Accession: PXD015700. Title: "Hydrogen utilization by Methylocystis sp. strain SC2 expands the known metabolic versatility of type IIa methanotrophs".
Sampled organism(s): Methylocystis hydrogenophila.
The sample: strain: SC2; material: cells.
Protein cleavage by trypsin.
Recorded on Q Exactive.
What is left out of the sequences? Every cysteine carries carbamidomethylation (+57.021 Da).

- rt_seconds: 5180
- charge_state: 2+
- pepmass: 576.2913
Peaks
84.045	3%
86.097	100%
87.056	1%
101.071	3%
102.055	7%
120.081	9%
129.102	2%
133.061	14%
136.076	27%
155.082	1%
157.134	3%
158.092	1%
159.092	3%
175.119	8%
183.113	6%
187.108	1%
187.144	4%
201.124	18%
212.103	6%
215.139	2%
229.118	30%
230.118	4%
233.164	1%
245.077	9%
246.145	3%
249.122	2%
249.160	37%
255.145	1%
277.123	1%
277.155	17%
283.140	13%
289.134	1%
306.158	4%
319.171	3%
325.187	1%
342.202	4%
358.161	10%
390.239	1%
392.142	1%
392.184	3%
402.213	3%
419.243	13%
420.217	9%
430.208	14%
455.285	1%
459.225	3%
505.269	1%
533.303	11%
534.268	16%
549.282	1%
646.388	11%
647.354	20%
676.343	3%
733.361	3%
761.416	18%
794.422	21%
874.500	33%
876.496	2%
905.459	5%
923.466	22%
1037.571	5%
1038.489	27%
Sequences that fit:
* IDEFIDLMR	99%
Modifications: none | Formula: C51H82N12O16S | Calculated monoisotopic mass: 1150.5692 Da | Error: -1.0 ppm | Bond coverage: 8 of 8 | Measured neutral mass: 1150.568 Da
Explained peaks: y1 at 175.119, y2 at 306.158, y3 at 419.243, y4 at 534.268, y5 at 647.354, y6 at 794.422, y7 at 923.466, y8 at 1038.489, b2 at 229.118, b3 at 358.161, y1-NH3 at 158.092, y2-NH3 at 289.134, y3-NH3 at 402.213, y7-H2O at 905.459, a2 at 201.124, int(DE) at 245.077, int(IDL) at 342.202, int(DEF) at 392.142, immonium E-H2O at 84.045, immonium L/I at 86.097, immonium E at 102.055, immonium F at 120.081